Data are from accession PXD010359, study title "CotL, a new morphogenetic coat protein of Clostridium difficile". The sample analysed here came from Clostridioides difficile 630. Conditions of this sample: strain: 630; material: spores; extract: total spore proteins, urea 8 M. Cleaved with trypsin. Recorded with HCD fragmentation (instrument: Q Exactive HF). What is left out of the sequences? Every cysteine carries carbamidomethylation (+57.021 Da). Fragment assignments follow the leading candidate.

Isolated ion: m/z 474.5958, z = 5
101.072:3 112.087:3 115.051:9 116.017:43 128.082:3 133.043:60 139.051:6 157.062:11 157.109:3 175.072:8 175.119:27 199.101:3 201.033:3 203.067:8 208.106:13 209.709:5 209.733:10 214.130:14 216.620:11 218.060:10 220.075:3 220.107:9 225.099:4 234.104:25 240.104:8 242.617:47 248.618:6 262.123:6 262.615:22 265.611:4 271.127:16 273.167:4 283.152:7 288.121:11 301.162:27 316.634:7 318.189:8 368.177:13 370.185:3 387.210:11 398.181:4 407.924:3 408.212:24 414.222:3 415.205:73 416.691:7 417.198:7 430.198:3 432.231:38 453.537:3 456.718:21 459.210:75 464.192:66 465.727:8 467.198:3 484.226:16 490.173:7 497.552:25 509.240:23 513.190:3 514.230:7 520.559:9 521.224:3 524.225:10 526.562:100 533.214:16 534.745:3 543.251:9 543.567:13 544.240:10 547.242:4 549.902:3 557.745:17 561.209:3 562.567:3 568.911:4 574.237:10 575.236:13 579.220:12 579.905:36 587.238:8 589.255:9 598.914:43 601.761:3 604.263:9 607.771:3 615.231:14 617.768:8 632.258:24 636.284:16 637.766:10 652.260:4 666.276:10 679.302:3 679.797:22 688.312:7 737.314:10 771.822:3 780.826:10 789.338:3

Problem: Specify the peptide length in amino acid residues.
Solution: A total of 20 residues.

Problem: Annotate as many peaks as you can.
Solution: 112.087 -> immonium R-NH3, 133.043 -> immonium C(cam), 157.109 -> y1-H2O+, 175.072 -> int SD-CO, 175.119 -> y1+, 199.101 -> b4-H2O++, 203.067 -> int SD, 208.106 -> b4++, 214.130 -> b2+, 218.060 -> int CG, 273.167 -> a3+, 283.152 -> b3-H2O+, 288.121 -> b5++, 301.162 -> b3+, 316.634 -> b6++, 368.177 -> y8+++, 387.210 -> a4+, 398.181 -> b4-NH3+, 415.205 -> b4+, 416.691 -> y6++, 430.198 -> y10+++, 459.210 -> y11+++, 464.192 -> y3+, 497.552 -> y12+++, 526.562 -> y13+++, 543.251 -> y8-NH3++, 547.242 -> a5+, 561.209 -> y4-H2O+, 575.236 -> b5+, 579.220 -> y4+, 579.905 -> y14+++, 598.914 -> y15+++, 604.263 -> a6+, 607.771 -> y9-NH3++, 615.231 -> b6-NH3+, 632.258 -> b6+, 636.284 -> y10-NH3++, 652.260 -> y16+++, 679.302 -> y11-H2O++, 679.797 -> y11-NH3++, 688.312 -> y11++, 737.314 -> y12-NH3++, 780.826 -> y13-NH3++, 789.338 -> y13++

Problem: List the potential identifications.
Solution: RGSNCGCSDSGENRPRN[Deamidated]CER
How sure: high, 98%

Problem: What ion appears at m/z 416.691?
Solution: At m/z 416.691: y6++, corresponding to the last 6 residues (PRNCER), charge 2+.

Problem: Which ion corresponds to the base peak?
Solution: Identity of m/z 526.562: y13+++ - the last 13 residues (SDSGENRPRNCER), charge 3+.